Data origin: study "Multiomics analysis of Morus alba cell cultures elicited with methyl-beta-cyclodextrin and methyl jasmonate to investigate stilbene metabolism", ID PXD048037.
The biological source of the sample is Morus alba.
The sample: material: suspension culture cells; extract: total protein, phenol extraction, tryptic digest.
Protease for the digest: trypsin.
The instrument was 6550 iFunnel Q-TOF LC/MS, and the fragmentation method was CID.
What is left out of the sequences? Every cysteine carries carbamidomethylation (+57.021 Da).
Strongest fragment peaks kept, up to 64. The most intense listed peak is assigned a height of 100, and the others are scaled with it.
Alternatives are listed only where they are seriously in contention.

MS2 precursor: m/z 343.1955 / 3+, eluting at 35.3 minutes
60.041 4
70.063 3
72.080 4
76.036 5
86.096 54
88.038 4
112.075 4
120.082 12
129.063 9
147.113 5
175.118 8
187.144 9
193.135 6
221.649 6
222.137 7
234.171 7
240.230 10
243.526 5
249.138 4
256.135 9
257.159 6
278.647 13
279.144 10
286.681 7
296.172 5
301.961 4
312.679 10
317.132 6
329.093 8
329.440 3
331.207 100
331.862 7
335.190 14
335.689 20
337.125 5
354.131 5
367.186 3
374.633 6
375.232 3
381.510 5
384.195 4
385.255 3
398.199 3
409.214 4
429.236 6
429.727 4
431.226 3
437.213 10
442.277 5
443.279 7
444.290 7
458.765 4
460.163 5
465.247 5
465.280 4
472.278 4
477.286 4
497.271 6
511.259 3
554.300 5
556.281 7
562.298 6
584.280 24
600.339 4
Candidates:
1) AVHEFLGVR [0.99]
Modified residues: none; Explained intensity: 42%; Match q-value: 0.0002; Protein match: Mitochondrial glycoprotein (L484_014460, W9QJN7); Residues: 198-206; Order not shown by the fragments: A1-V2, H3-E4, G7-V8
Annotation:
Imm-V: 72.080
Imm-L/I: 86.096
Imm-F: 120.082
y1: 175.118
y2-NH3: 257.159
y3: 331.207
y7^2: 429.236
b4: 437.213
y4: 444.290
b5: 584.280